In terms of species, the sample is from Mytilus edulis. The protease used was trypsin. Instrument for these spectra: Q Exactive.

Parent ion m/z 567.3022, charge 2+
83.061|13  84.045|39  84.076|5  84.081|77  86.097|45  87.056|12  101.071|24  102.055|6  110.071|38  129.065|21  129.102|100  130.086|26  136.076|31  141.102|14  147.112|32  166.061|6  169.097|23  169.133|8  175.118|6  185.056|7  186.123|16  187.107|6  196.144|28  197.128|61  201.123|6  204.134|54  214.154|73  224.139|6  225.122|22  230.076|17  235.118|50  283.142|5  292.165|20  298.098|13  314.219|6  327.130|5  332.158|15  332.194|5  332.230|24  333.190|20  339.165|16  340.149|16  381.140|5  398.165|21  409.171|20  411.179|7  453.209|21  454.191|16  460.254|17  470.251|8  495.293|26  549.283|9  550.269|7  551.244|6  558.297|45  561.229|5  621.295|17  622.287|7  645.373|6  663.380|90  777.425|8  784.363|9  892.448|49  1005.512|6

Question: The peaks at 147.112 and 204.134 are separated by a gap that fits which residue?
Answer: Peak-to-peak difference 57.022; matches glycine (G), residue mass 57.021.

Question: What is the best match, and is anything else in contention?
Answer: QIDNPAYKGK
Probability correct: 99%
Competing matches: -

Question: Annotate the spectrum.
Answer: imm Q-NH3 = 84.045 | imm K-NH3 = 84.081 | imm L/I = 86.097 | imm N = 87.056 | a_1 = 101.071 | y_1-H2O = 129.102 | y_1-NH3 = 130.086 | imm Y = 136.076 | internal PA-CO = 141.102 | y_1 = 147.112 | internal PA = 169.097 | y_2-H2O = 186.123 | y_2-NH3 = 187.107 | y_2 = 204.134 | a_2 = 214.154 | b_2-H2O = 224.139 | b_2-NH3 = 225.122 | internal DN = 230.076 | internal NPA = 283.142 | internal YK = 292.165 | y_3-H2O = 314.219 | internal DNP = 327.130 | internal PAY = 332.158 | y_6²⁺ = 332.194 | y_3 = 332.230 | b_3-H2O = 339.165 | b_3-NH3 = 340.149 | internal DNPA = 398.165 | b_4-H2O = 453.209 | b_4-NH3 = 454.191 | internal PAYK = 460.254 | y_4 = 495.293 | b_5-NH3 = 551.244 | prec-H2O²⁺ = 558.297 | b_6-H2O = 621.295 | b_6-NH3 = 622.287 | y_6 = 663.380 | y_7 = 777.425 | b_7-H2O = 784.363 | y_8 = 892.448